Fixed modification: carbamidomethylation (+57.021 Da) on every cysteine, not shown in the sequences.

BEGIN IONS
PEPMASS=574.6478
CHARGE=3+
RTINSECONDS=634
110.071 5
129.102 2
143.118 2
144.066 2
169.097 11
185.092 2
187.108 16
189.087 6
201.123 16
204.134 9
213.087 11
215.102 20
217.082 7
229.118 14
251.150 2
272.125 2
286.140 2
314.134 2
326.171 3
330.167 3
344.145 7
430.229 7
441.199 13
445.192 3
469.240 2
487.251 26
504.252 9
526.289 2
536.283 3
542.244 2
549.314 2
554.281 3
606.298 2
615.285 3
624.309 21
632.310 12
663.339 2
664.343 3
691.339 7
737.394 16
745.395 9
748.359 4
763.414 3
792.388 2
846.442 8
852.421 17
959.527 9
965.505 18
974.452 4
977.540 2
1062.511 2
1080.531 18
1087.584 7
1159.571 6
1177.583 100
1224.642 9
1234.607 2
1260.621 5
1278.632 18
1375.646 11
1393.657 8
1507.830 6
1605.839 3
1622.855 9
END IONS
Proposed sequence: VDGLLHQLTLQSNQR
Probability: 99%
Intensity explained: 25%; Cleavages seen: 10 of 14; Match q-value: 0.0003; Precursor neutral mass: 1720.922 Da; Stretches of unproven order: S12-R15
Annotated peaks: 110.071 imm H, 187.108 a2, 215.102 b2, 272.125 b3, 286.140 internal-DGL, 430.229 internal-TLQS, 504.252 y4, 615.285 y5-NH3, 632.310 y5, 745.395 y6, 763.414 b7, 846.442 y7, 959.527 y8, 977.540 b9, 1087.584 y9, 1224.642 y10, 1507.830 y13, 1605.839 y14-NH3, 1622.855 y14

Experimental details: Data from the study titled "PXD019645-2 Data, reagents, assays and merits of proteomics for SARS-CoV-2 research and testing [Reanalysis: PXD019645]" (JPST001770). The proteins had been digested by trypsin. The data come from Orbitrap Fusion Lumos.